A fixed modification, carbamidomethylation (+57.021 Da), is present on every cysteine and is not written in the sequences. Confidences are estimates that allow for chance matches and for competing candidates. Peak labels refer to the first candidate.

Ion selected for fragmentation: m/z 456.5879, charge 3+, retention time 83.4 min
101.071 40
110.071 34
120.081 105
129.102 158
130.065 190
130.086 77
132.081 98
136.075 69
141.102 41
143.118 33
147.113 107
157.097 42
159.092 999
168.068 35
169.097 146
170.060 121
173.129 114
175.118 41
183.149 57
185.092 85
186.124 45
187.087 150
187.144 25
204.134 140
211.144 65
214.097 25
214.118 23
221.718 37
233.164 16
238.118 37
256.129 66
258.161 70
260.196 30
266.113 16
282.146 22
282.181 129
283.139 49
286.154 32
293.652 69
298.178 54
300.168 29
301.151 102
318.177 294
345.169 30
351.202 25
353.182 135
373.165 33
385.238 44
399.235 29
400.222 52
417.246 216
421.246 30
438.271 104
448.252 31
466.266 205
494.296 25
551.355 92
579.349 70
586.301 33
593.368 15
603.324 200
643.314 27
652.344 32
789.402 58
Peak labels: 129.102 [y1-H2O], 130.086 [y1-NH3], 141.102 [internal PA-CO], 147.113 [y1], 157.097 [internal PS-CO], 159.092 [Imm-W], 169.097 [internal PA], 183.149 [a2], 185.092 [internal PS], 186.124 [y2-H2O], 204.134 [y2], 211.144 [b2], 214.118 [internal VN], 238.118 [internal SPA-H2O], 256.129 [internal SPA], 258.161 [internal WV-CO], 282.146 [internal PSP], 282.181 [internal PAL], 286.154 [internal WV], 293.652 [y5-NH3 2+], 298.178 [b3], 300.168 [y3-H2O], 301.151 [y3-NH3], 318.177 [y3], 345.169 [internal WW-CO], 353.182 [internal PSPA], 373.165 [internal WW], 399.235 [y4-H2O], 400.222 [y4-NH3], 417.246 [y4], 438.271 [a5], 448.252 [b5-H2O], 466.266 [b5], 551.355 [a6], 579.349 [b6], 586.301 [y5-NH3], 603.324 [y5], 652.344 [internal PSPALW], 789.402 [y6]
First choice: LPSPALWWVNGK 0.99
Modified residues: none
Elemental formula: C67H98N16O15
Monoisotopic mass: 1366.7398 Da
Mass error: +1.5 ppm
Observed mass: 1366.742 Da

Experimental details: The specimen is from Homo sapiens. The sample: material: liver tissue; method: LC-MS/MS, Q Exactive HF. Cleavage enzyme: trypsin. Fragmentation by HCD.